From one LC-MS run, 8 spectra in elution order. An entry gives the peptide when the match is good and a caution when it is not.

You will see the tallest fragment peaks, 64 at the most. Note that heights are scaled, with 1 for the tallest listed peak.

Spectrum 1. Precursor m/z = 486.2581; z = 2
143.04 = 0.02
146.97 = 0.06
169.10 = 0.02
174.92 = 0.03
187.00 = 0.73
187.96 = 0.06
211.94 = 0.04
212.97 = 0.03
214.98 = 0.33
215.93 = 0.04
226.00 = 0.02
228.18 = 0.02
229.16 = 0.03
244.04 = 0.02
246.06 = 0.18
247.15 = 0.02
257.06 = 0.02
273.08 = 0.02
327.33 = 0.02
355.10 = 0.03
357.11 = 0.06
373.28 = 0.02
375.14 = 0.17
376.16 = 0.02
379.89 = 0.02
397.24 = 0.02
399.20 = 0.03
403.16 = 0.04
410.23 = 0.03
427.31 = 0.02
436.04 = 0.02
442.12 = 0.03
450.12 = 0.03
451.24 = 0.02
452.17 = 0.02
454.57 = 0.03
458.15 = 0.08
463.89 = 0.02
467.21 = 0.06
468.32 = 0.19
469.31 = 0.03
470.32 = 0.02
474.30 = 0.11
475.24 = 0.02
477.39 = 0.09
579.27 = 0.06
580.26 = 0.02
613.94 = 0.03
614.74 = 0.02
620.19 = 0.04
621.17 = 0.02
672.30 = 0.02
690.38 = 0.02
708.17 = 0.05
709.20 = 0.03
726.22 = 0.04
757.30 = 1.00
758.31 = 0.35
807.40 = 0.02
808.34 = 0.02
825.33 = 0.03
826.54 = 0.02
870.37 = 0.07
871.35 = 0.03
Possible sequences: {"TLN(-nh3)DAVEVK": 0.75}
Fragment annotation: 146.97 [y(1)], 187.00 [a(2)], 214.98 [b(2)], 246.06 [y(2)], 357.11 [y(3)-H2O], 375.14 [y(3)], 376.16 [y(3) isotope], 474.30 [y(4)], 475.24 [y(4) isotope], 477.39 [precursor-H2O++], 579.27 [b(6)-H2O], 708.17 [b(7)-H2O], 726.22 [b(7)], 757.30 [y(7)], 758.31 [y(7) isotope], 807.40 [b(8)-H2O], 825.33 [b(8)], 870.37 [y(8)], 871.35 [y(8) isotope]

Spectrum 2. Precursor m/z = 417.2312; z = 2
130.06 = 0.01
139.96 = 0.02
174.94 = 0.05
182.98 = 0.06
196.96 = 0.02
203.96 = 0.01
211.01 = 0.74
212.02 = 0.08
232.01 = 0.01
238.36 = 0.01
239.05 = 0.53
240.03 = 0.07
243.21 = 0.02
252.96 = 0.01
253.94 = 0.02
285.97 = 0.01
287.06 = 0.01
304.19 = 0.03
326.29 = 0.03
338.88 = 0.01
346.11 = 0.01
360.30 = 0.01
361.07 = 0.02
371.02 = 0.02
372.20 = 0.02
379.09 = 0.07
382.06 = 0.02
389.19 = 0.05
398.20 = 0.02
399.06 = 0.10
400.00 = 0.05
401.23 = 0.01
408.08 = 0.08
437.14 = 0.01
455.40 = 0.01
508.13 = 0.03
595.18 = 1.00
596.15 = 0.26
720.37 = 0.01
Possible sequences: {"(+26)-IVSEFGR": 0.75}
Fragment annotation: 139.96 [b(1)], 174.94 [y(1)], 211.01 [a(2)], 232.01 [y(2)], 239.05 [b(2)], 361.07 [y(3)-H2O], 379.09 [y(3)], 408.08 [precursor-H2O++], 508.13 [y(4)], 595.18 [y(5)], 596.15 [y(5) isotope]

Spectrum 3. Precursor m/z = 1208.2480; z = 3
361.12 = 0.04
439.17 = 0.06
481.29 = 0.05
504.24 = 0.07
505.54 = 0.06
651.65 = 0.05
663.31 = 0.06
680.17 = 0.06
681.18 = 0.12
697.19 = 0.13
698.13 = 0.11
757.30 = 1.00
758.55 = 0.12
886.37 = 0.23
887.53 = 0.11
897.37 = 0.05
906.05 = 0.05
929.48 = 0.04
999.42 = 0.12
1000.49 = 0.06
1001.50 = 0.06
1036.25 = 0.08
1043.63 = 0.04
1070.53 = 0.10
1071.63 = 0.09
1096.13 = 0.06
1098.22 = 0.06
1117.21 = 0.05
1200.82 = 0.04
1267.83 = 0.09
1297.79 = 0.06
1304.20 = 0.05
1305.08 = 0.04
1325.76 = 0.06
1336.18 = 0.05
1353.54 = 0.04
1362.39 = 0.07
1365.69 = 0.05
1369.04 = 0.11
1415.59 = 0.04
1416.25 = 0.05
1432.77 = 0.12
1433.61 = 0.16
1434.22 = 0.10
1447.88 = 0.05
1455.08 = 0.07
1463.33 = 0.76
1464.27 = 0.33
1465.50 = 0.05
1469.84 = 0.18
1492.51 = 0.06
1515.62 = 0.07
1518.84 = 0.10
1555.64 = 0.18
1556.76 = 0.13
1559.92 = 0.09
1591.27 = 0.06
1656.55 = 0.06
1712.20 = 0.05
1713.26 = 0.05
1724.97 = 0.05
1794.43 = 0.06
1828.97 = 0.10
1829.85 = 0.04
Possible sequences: {"AQLQ(deam)AGQPC(cam)PLC(cam)GSTSHPAVEAYQALEPGVNQSR": 0.50, "AQ(deam)LQAGQPC(cam)PLC(cam)GSTSHPAVEAYQALEPGVNQSR": 0.25, "AQLQAGQPC(cam)PLC(cam)GSTSHPAVEAYQALEPGVNQSR isolated at M+1": 0.10}
Species: Escherichia coli
Fragment annotation (top candidate): 504.24 [y(4)], 681.18 [b(7)-NH3 or y(12)++], 757.30 [y(7)], 886.37 [y(8)], 887.53 [y(8) isotope], 906.05 [y(17)-H2O++], 999.42 [y(9)], 1000.49 [y(9) isotope], 1070.53 [y(10)], 1096.13 [b(21)++], 1365.69 [b(13)-NH3], 1369.04 [b(26)++], 1415.59 [y(13)-NH3], 1432.77 [y(13)], 1433.61 [b(27)++], 1463.33 [y(27)++], 1469.84 [b(14)], 1555.64 [y(29)++], 1559.92 [b(30)++], 1591.27 [y(30)++], 1712.20 [y(32)++], 1724.97 [b(33)++], 1828.97 [y(17)], 1829.85 [y(17) isotope]

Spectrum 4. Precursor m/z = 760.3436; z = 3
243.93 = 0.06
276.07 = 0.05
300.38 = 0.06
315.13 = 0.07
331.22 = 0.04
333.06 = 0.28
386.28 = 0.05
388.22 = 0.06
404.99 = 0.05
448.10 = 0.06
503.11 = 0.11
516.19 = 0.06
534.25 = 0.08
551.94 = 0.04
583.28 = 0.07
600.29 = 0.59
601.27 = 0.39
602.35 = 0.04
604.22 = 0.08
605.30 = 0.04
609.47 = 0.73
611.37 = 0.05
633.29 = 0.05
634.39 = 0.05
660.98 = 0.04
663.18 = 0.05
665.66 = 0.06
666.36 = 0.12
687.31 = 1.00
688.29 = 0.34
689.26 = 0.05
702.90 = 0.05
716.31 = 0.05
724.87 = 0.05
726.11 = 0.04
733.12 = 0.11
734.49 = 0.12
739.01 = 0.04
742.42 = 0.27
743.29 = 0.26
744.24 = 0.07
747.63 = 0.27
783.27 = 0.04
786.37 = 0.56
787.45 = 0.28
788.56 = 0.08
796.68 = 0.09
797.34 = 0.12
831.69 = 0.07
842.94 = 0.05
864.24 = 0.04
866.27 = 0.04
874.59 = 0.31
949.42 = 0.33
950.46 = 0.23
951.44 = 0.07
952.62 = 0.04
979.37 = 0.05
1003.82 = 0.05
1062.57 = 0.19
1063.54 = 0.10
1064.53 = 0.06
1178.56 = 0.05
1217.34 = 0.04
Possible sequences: {"SADSSYLAGPDDIYVSPSQIR with a calcium ion in place of two protons (+37.947 Da); the site is not settled": 0.90}
Species: Escherichia coli
Fragment annotation: 333.06 [a(4)], 448.10 [b(5)], 503.11 [y(4)], 583.28 [y(5)-NH3], 600.29 [y(5)], 609.47 [b(12)++], 687.31 [y(6)], 688.29 [y(6) isotope], 747.63 [b(14)++], 786.37 [y(7)], 787.45 [y(7) isotope], 796.68 [b(15)++], 949.42 [y(8)], 950.46 [y(8) isotope], 1062.57 [y(9)], 1063.54 [y(9) isotope], 1217.34 [b(12)]

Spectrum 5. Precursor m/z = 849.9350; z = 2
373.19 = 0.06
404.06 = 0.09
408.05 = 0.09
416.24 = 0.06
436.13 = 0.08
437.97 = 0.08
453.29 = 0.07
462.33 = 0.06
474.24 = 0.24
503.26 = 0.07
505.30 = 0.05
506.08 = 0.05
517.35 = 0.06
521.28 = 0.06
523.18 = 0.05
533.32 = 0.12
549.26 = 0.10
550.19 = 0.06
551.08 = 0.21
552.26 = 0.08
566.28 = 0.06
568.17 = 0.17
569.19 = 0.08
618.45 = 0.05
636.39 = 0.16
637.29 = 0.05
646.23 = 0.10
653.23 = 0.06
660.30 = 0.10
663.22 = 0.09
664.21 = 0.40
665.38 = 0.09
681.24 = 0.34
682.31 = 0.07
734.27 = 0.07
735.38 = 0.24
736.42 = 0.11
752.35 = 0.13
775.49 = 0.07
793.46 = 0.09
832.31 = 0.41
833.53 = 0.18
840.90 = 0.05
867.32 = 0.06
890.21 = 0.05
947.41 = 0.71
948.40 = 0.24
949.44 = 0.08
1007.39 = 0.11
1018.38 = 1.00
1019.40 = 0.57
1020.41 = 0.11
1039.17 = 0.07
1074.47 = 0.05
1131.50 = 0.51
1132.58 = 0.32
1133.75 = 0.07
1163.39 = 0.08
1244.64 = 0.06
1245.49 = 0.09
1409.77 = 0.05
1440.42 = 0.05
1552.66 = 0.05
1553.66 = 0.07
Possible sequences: {"DAN(-nh3)GNLLADGDSVTIIK": 0.35, "DANGN(-nh3)LLADGDSVTIIK": 0.35}
Positional isomers that this scan does not fully resolve.
Fragment annotation (top candidate): 373.19 [y(3)], 437.97 [b(5)-NH3], 474.24 [y(4)], 551.08 [b(6)-NH3], 552.26 [b(6)-NH3 isotope], 566.28 [y(11)++], 568.17 [b(6)], 569.19 [b(6) isotope], 653.23 [a(7)], 660.30 [y(6)], 663.22 [b(7)-H2O], 664.21 [b(7)-NH3], 665.38 [b(7)-NH3 isotope], 681.24 [b(7)], 682.31 [b(7) isotope], 734.27 [b(8)-H2O], 752.35 [b(8)], 775.49 [y(7)], 832.31 [y(8)], 840.90 [precursor-H2O++], 867.32 [b(9)], 947.41 [y(9)], 948.40 [y(9) isotope], 1018.38 [y(10)], 1019.40 [y(10) isotope], 1131.50 [y(11)], 1132.58 [y(11) isotope], 1244.64 [y(12)], 1552.66 [b(16)]

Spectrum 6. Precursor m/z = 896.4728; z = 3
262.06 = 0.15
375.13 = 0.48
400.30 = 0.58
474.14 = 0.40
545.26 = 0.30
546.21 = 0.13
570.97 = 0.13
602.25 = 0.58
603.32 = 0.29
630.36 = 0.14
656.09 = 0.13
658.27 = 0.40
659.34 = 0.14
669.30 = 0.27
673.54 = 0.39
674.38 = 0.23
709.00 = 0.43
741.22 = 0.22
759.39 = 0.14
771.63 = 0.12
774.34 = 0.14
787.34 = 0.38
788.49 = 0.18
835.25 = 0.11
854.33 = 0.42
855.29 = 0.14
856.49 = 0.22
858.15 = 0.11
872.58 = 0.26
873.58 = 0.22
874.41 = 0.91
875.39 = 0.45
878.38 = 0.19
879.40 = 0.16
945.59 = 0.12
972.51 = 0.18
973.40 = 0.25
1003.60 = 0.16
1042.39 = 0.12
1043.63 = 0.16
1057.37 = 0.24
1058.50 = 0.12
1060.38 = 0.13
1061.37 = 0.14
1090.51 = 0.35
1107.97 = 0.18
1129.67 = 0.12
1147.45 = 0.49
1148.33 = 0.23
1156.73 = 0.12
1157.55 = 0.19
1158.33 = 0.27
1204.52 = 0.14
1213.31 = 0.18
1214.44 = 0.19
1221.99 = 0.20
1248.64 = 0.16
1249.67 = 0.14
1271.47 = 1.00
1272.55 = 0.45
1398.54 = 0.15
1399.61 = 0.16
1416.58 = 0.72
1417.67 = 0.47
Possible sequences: {"KSAIPMGC(cam)VLTLPATGSESNAGAVISR": 0.99}
Chemical formula: C113H195N33O38S2
Monoisotopic mass: 2686.3782 Da
Mass error: +6.8 ppm
Species: Escherichia coli
Specificity: one end was not made by the enzyme
Fragment annotation: 262.06 [y(2)], 375.13 [y(3)], 400.30 [b(4)], 474.14 [y(4)], 545.26 [y(5)], 546.21 [y(5) isotope], 602.25 [y(6)], 603.32 [y(6) isotope], 709.00 [y(15)++], 787.34 [y(8)], 788.49 [y(8) isotope], 872.58 [y(18)++], 874.41 [y(9)], 875.39 [y(9) isotope], 1043.63 [b(21)++], 1057.37 [b(10)], 1058.50 [b(10) isotope], 1090.51 [y(11)], 1107.97 [b(23)++], 1147.45 [y(12)], 1148.33 [y(12) isotope], 1157.55 [b(24)++], 1204.52 [b(25)-H2O++], 1399.61 [y(15)-NH3], 1416.58 [y(15)], 1417.67 [y(15) isotope]

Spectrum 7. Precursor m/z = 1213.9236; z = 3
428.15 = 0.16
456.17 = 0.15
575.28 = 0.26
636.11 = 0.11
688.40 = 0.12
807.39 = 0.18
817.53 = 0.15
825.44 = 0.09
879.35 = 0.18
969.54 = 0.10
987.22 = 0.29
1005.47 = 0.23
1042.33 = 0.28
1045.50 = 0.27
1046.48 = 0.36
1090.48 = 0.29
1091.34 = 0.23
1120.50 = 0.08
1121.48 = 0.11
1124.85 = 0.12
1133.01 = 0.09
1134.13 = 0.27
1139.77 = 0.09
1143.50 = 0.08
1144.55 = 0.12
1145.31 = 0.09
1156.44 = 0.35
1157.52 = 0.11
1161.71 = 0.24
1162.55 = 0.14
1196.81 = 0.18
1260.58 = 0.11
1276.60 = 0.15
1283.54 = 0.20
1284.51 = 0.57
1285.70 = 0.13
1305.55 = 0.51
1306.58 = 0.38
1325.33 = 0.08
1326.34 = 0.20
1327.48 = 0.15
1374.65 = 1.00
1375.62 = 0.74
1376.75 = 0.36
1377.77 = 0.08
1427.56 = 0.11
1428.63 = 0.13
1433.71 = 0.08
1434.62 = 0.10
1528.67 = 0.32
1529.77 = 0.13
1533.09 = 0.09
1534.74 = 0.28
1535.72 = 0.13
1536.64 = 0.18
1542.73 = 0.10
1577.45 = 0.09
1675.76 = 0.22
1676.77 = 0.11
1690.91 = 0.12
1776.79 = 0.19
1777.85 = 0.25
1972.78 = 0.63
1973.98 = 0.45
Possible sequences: {"ALHEANAVGQVAGGVPAMC(cam)DGVTQGQDGMELSLLSR isolated at M+1": 0.65, "ALHEAN(deam)AVGQVAGGVPAMC(cam)DGVTQGQDGMELSLLSR": 0.20}
Species: Escherichia coli
Fragment annotation (top candidate): 575.28 [y(5)], 636.11 [b(6)], 688.40 [y(6)], 817.53 [y(7) or y(15)++], 1005.47 [y(9)], 1090.48 [b(11)], 1091.34 [b(11) isotope], 1120.50 [y(10)], 1133.01 [y(21)++], 1143.50 [b(12)-H2O], 1144.55 [b(12)-NH3], 1260.58 [b(26)++], 1305.55 [y(12)], 1306.58 [y(12) isotope], 1374.65 [b(15)], 1375.62 [b(15) isotope], 1433.71 [y(13)], 1533.09 [b(31)++], 1534.74 [y(14)], 1535.72 [y(14) isotope], 1542.73 [b(17)], 1690.91 [y(16)]

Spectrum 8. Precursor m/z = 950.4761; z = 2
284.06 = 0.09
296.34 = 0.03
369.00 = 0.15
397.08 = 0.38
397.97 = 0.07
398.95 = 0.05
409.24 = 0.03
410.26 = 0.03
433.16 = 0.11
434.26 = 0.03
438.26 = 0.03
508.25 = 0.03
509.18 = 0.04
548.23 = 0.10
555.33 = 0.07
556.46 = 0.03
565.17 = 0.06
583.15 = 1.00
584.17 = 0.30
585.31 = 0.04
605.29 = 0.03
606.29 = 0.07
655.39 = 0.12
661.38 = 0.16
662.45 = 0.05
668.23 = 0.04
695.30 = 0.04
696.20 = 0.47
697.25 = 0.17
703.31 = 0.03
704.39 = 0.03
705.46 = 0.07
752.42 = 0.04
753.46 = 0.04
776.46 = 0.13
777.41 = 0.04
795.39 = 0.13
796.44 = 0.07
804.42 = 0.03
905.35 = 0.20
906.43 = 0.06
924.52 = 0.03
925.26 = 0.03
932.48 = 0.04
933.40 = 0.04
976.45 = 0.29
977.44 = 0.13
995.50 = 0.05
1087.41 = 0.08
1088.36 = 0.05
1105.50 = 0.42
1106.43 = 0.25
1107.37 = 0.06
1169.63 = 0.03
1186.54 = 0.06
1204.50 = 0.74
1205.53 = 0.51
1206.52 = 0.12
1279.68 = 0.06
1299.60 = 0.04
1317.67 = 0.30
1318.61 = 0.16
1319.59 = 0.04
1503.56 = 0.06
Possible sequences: {"EN(-nh3)GLWIVEAEDIDTGKK": 0.70}
Fragment annotation: 284.06 [b(3)], 369.00 [a(4)], 397.08 [b(4)], 397.97 [b(4) isotope], 433.16 [y(4)], 434.26 [y(4) isotope], 548.23 [y(5)], 555.33 [a(5)], 565.17 [b(5)-H2O], 583.15 [b(5)], 584.17 [b(5) isotope], 661.38 [y(6)], 662.45 [y(6) isotope], 668.23 [a(6)], 696.20 [b(6)], 697.25 [b(6) isotope], 752.42 [y(13)++], 776.46 [y(7)], 795.39 [b(7)], 796.44 [b(7) isotope], 905.35 [y(8)], 924.52 [b(8)], 976.45 [y(9)], 995.50 [b(9)], 1087.41 [y(10)-H2O], 1105.50 [y(10)], 1186.54 [y(11)-H2O], 1204.50 [y(11)], 1205.53 [y(11) isotope], 1299.60 [y(12)-H2O], 1317.67 [y(12)], 1318.61 [y(12) isotope]

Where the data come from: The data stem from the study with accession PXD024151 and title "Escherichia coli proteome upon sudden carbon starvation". This sample is of Escherichia coli origin. The study compares the proteome of Escherichia coli in exponential growth in LB with cells that were suddenly shifted to carbon-free M9 salts for 4 hours. Each condition has two biological replicates, analysed label-free. Protein cleavage by trypsin. The fragmentation method was CID, and the measurements were made on LTQ Orbitrap Elite. Low-resolution MS/MS; allow 0.5 m/z on fragment masses.